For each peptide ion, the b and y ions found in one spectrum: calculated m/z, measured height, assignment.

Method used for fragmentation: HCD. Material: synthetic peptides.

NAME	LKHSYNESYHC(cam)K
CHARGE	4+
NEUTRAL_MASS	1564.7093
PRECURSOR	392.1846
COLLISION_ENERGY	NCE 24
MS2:
> 190.126|9.1 [b3²⁺]
> 222.605|18.2 [y3²⁺]
> 307.143|45.5 [y2]
> 315.174|9.1 [b5²⁺]
> 347.652|27.3 [y5²⁺]
> 396.498|9.1 [y9³⁺]
> 412.174|18.2 [y6²⁺]
> 436.717|18.2 [b7²⁺]
> 442.184|45.5 [y10³⁺]
> 444.202|54.5 [y3]
> 469.195|63.6 [y7²⁺]
> 473.875|9.1 [b11³⁺]
> 484.882|100.0 [y11³⁺]
> 550.727|18.2 [y8²⁺]
> 594.243|18.2 [y9²⁺]
> 607.266|18.2 [y4]
> 662.772|27.3 [y10²⁺]
> 694.298|27.3 [y5]

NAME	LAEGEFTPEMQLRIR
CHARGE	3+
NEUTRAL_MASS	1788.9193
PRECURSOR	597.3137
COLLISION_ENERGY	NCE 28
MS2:
> 175.119|4.0 [y1]
> 185.128|31.0 [b2]
> 314.171|4.0 [b3]
> 371.193|1.0 [b4]
> 408.747|2.0 [y6²⁺]
> 500.235|2.0 [b5]
> 521.795|32.0 [y8²⁺]
> 572.319|16.0 [y9²⁺]
> 645.853|39.0 [y10²⁺]
> 710.374|13.0 [y11²⁺]
> 738.885|79.0 [y12²⁺]
> 803.406|100.0 [y13²⁺]
> 838.925|46.0 [y14²⁺]
> 1042.583|1.0 [y8]

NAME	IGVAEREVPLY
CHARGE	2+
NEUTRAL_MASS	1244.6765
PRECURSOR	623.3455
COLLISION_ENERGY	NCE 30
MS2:
> 171.113|7.0 [b2]
> 182.081|21.0 [y1]
> 270.181|5.0 [b3]
> 295.165|6.0 [y2]
> 378.206|4.0 [b7²⁺]
> 392.218|44.0 [y3]
> 427.740|16.0 [b8²⁺]
> 476.267|21.0 [b9²⁺]
> 491.286|1.0 [y4]
> 532.809|2.0 [b10²⁺]
> 626.362|2.0 [b6]
> 755.405|13.0 [b7]
> 776.430|3.0 [y6]
> 854.473|100.0 [b8]
> 905.473|6.0 [y7]
> 951.526|4.0 [b9]
> 976.510|17.0 [y8]
> 1064.610|21.0 [b10]
> 1075.578|5.0 [y9]
> 1132.600|14.0 [y10]

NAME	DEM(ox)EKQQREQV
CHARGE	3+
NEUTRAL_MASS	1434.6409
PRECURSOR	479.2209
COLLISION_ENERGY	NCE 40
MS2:
> 118.086|59.0 [y1]
> 245.077|85.0 [b2]
> 246.145|9.0 [y2]
> 392.112|23.0 [b3]
> 458.254|30.0 [y7²⁺]
> 522.775|6.0 [y8²⁺]
> 531.289|47.0 [y4]
> 595.759|11.0 [b9²⁺]
> 596.293|27.0 [y9²⁺]
> 659.347|86.0 [y5]
> 787.406|100.0 [y6]
> 915.501|29.0 [y7]
> 1044.543|7.0 [y8]

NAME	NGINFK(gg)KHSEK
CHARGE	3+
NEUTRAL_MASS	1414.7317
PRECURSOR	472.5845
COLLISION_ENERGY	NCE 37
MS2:
> 147.113|58.0 [y1]
> 172.072|70.0 [b2]
> 276.155|23.0 [y2]
> 285.156|29.0 [b3]
> 363.187|87.0 [y3]
> 435.743|11.0 [y6²⁺]
> 500.246|100.0 [y4]
> 509.277|44.0 [y7²⁺]
> 566.299|75.0 [y8²⁺]
> 622.841|18.0 [y9²⁺]
> 628.341|56.0 [y5]
> 651.352|27.0 [y10²⁺]
> 870.479|41.0 [y6]
> 1017.548|18.0 [y7]
> 1131.591|17.0 [y8]

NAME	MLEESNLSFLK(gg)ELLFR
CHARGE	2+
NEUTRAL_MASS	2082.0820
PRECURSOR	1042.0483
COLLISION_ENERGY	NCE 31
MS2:
> 175.119|21.0 [y1]
> 245.132|33.0 [b2]
> 322.187|31.0 [y2]
> 374.174|27.0 [b3]
> 435.271|32.0 [y3]
> 503.217|16.0 [b4]
> 548.355|23.0 [y4]
> 590.249|9.0 [b5]
> 677.398|40.0 [y5]
> 704.292|13.0 [b6]
> 790.943|8.0 [y12²⁺]
> 817.376|24.0 [b7]
> 855.465|5.0 [y13²⁺]
> 919.536|49.0 [y6]
> 919.986|16.0 [y14²⁺]
> 1032.620|39.0 [y7]
> 1179.688|49.0 [y8]
> 1266.720|100.0 [y9]
> 1379.805|21.0 [y10]
> 1493.848|16.0 [y11]
> 1580.880|21.0 [y12]
> 1709.922|8.0 [y13]
> 1838.965|4.0 [y14]

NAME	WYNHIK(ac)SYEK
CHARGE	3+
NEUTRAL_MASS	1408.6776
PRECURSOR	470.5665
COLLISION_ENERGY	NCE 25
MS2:
> 147.113|9.0 [y1]
> 276.155|3.0 [y2]
> 301.130|1.0 [b4²⁺]
> 350.150|1.0 [b2]
> 405.224|9.0 [y6²⁺]
> 439.219|3.0 [y3]
> 473.753|18.0 [y7²⁺]
> 526.251|14.0 [y4]
> 530.775|33.0 [y8²⁺]
> 601.252|1.0 [b4]
> 612.306|100.0 [y9²⁺]
> 632.293|6.0 [b9²⁺]
> 696.356|23.0 [y5]
> 714.336|3.0 [b5]
> 809.440|13.0 [y6]
> 946.499|5.0 [y7]

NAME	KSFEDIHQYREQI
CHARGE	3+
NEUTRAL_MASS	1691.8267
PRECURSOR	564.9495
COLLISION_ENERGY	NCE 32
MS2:
> 132.102|9.2 [y1]
> 216.134|7.9 [b2]
> 260.160|3.9 [y2]
> 363.203|1.3 [b3]
> 389.203|1.3 [y3]
> 429.211|11.8 [b7²⁺]
> 487.246|100.0 [y7²⁺]
> 492.245|5.3 [b4]
> 493.241|6.6 [b8²⁺]
> 543.788|67.1 [y8²⁺]
> 545.304|18.4 [y4]
> 601.302|15.8 [y9²⁺]
> 607.272|39.5 [b5]
> 665.823|18.4 [y10²⁺]
> 708.367|54.0 [y5]
> 720.356|15.8 [b6]
> 739.357|32.9 [y11²⁺]
> 781.373|3.9 [b12²⁺]
> 782.873|97.4 [y12²⁺]
> 836.426|81.6 [y6]
> 973.485|32.9 [y7]
> 1086.569|3.9 [y8]
> 1201.596|3.9 [y9]
> 1330.639|1.3 [y10]

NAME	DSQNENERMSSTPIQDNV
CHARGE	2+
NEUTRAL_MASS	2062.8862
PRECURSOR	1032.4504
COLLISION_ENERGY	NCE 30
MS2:
> 232.129|14.0 [y2]
> 347.156|8.0 [y3]
> 475.215|37.0 [y4]
> 574.210|7.0 [b5]
> 685.352|100.0 [y6]
> 786.399|10.0 [y7]
> 973.397|10.0 [b8]
> 1104.438|17.0 [b9]
> 1191.469|18.0 [b10]
> 1247.605|7.0 [y11]
> 1278.501|11.0 [b11]
> 1379.549|69.0 [b12]
> 1589.686|8.0 [b14]